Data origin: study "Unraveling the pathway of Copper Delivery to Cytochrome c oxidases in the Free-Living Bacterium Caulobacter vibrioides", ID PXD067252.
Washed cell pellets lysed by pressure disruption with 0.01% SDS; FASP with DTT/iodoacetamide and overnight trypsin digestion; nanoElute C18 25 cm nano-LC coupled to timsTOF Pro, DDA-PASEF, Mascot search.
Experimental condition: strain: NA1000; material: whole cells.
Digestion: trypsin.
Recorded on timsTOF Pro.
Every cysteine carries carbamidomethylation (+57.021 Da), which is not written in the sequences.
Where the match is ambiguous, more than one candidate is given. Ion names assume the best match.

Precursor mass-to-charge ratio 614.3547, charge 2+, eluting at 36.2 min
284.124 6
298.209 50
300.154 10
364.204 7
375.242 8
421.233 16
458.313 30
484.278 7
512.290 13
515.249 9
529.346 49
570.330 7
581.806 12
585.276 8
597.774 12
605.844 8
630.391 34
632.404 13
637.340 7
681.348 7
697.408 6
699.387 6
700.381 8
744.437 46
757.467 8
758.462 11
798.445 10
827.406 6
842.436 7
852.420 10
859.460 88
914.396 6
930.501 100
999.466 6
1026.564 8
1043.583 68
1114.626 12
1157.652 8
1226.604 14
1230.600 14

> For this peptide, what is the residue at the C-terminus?
It is arginine (R).

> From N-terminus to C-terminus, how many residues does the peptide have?
It contains 12 residues.

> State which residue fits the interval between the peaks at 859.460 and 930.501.
Observed 71.041, residue mass 71.037, matched to alanine (A).

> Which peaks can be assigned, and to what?
y4 at 458.313, y5 at 529.346, y6 at 630.391, y7 at 744.437, y8 at 859.460, y9 at 930.501, y10 at 1043.583, y11 at 1114.626, b3 at 298.209, b5 at 484.278, y7-NH3^2+ at 364.204, y8-NH3 at 842.436, y8-H2O^2+ at 421.233, y10-NH3 at 1026.564, b7-H2O at 681.348, prec-NH3^2+ at 605.844, int(LAD) at 300.154

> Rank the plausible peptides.
LALADNTAGLIR
Certainty: confident

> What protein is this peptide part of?
DUF4350 domain-containing protein (CCNA_00600, A0A0H3C665), residues 312 to 323.